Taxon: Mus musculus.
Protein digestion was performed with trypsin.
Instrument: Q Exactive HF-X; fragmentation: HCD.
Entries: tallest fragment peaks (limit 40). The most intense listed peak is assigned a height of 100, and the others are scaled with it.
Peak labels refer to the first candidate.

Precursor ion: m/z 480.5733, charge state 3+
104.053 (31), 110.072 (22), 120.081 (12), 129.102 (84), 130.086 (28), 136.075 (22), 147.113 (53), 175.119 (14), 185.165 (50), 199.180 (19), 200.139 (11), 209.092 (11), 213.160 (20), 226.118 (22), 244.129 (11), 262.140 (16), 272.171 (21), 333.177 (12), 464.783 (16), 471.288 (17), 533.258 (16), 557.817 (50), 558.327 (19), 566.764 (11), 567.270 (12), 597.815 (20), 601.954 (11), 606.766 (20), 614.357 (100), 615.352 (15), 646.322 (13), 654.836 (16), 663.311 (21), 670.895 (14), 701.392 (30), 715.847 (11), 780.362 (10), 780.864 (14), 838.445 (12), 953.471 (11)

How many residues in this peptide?
Number of residues: 12.

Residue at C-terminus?
Residue: arginine (R).

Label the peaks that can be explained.
175.119: y1 +R, 272.171: y2 +P, 614.357: y5 +TLQ, 701.392: y6 +S, 838.445: y7 +H, 953.471: y8 +D, 597.815: y10(2+) +LQ, 654.836: y11(2+) +N, 646.322: y11-NH3(2+), 104.053: imm. M, 110.072: imm. H

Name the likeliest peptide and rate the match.
MNLQDHSTLQPR (prob. 99%)